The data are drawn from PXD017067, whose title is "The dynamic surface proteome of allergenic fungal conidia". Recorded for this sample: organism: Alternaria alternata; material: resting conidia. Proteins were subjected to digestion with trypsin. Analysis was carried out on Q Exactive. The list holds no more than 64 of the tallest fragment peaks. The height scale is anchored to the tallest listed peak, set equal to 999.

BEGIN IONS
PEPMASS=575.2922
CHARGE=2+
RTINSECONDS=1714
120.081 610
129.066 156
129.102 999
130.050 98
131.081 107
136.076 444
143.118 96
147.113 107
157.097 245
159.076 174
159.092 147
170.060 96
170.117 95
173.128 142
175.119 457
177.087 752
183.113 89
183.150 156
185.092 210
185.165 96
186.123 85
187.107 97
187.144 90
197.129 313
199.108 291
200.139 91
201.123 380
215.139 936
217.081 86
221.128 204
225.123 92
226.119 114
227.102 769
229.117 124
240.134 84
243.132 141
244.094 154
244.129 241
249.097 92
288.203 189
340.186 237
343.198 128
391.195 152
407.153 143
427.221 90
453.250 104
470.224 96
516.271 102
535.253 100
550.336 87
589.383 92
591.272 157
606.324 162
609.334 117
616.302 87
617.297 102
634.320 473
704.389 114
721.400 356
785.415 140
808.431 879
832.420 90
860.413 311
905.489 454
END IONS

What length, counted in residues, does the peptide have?
Length: 10 residues.

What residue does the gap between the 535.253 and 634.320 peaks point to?
The two peaks differ by 99.067; this matches valine (V), residue mass 99.068.

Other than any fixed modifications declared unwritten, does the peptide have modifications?
No, there is none to report.

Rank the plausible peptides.
KDQYVPEISA (99%)

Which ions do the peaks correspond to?
136.08 -> imm Y, 159.08 -> y2-H2O, 177.09 -> y2, 226.12 -> b2-H2O, 227.10 -> b2-NH3, 244.13 -> b2, 340.19 -> internal PEI, 391.20 -> internal QYV, 407.15 -> internal DQY, 427.22 -> internal PEIS, 516.27 -> y5, 535.25 -> b4, 606.32 -> a5, 616.30 -> b5-H2O, 617.30 -> b5-NH3, 634.32 -> b5, 832.42 -> a7, 860.41 -> b7

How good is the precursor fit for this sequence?
A theoretical m/z of 575.2930 puts the error at -1.3 ppm.

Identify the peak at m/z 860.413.
Peak m/z 860.413 -> b7: the first 7 residues (KDQYVPE), charge 1+.